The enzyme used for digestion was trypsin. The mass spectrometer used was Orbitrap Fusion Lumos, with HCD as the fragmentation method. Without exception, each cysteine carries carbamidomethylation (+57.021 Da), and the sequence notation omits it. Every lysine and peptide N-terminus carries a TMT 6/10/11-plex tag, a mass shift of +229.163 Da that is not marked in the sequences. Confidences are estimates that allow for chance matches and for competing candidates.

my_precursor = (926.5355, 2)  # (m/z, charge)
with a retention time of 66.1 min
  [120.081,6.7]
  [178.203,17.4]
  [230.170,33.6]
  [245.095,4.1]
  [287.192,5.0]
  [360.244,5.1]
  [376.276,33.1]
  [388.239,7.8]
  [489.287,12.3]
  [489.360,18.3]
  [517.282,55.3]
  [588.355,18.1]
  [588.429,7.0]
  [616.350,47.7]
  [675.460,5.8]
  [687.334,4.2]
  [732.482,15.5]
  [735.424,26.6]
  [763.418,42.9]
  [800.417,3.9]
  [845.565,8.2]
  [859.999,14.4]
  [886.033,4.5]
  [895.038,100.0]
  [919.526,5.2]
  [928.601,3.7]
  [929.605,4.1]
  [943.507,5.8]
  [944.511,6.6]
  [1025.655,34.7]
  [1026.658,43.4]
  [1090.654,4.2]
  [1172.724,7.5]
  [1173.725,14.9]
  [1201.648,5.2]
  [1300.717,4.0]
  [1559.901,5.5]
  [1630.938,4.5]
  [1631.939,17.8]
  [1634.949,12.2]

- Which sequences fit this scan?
  GTEVFPM(ox)LGSVLK, almost certain, 99%

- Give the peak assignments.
  517.28 [b3] | 616.35 [b4] | 1026.66 [y8-CH4SO M+1] | 763.42 [b5] | 1025.66 [y8-CH4SO] | 230.17 [whole tag] | 376.28 [y1] | 735.42 [a5] | 489.36 [y2] | 588.36 [a4] | 732.48 [y5] | 489.29 [a3] | 845.57 [y6] | 388.24 [b2] | 1172.72 [y9-CH4SO] | 588.43 [y3] | 120.08 [imm(F)] | 944.51 [b7-CH4SO M+1] | 675.46 [y4] | 943.51 [b7-CH4SO] | 360.24 [a2] | 287.19 [b1] | 929.61 [y7-CH4SO M+1] | 928.60 [y7-CH4SO]